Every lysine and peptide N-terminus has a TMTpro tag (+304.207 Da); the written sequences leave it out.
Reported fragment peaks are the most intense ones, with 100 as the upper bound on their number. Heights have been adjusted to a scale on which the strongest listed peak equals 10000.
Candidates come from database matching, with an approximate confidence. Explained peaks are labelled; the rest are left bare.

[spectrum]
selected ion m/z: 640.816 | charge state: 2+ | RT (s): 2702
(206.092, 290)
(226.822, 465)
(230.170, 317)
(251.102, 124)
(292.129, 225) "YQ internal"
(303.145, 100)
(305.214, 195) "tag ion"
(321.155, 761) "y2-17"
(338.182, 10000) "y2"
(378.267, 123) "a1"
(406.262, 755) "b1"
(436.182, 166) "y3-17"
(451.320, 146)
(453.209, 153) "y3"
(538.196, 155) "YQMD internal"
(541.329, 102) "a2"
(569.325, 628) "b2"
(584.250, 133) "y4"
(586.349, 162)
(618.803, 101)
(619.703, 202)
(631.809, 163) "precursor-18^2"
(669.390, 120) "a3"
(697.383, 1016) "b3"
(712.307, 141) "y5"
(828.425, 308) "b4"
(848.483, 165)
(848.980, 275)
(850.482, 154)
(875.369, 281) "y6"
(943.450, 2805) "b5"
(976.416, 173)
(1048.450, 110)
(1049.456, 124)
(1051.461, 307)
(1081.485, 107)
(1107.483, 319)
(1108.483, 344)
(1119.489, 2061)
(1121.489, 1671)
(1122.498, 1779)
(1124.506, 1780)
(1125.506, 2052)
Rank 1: TYQMDYR, 99%
Modified residues: only the fixed ones
Chemical formula: C50[13C]7H86N12[15N]2O17S
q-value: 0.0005
Taxon: Bdellovibrio bacteriovorus
Observed mass: 1279.617 Da
Order not shown by the fragments: Y6-R7

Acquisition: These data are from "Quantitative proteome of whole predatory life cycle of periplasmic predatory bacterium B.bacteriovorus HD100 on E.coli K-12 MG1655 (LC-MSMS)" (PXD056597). Organism of origin: Bdellovibrio bacteriovorus HD100. Recorded for this sample: strain: HD100 and K-12 MG1655; material: cell pellet; genotype: wild type; medium: Ca/HEPES buffer. Proteins were subjected to digestion with trypsin. Data were collected on Orbitrap Fusion Lumos.